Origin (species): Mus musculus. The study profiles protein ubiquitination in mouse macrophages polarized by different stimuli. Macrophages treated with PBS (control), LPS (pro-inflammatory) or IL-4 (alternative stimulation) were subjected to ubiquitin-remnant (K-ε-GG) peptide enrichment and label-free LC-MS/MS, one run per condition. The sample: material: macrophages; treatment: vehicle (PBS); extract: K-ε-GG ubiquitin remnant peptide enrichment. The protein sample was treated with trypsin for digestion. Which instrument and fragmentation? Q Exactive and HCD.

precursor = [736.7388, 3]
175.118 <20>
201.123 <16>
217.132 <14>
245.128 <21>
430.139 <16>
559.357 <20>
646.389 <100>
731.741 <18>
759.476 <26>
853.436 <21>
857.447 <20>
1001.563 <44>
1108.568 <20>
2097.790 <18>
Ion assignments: 201.123 = int. IS | 217.132 = int. PF-CO | 245.128 = int. PF | 559.357 = y4 | 646.389 = y5 | 759.476 = y6 | 853.436 = y15-NH3++ | 1108.568 = b10
Assignment: LKPFLGSSDYVNQISGK(gg)LK (85%)
Mods: a diglycine remnant of ubiquitin on K17 | Calculated monoisotopic mass: 2207.1950 Da | Explained intensity: 64% | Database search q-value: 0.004 | Protein match: Oxysterol-binding protein-related protein 8 (Osbpl8, B9EJ86) | Position in protein: 608-626 | Taxon: Mus musculus | Precursor neutral mass: 2207.195 Da | Residues whose order the peaks leave open: L1-Y10, V11-Q13, G16-K19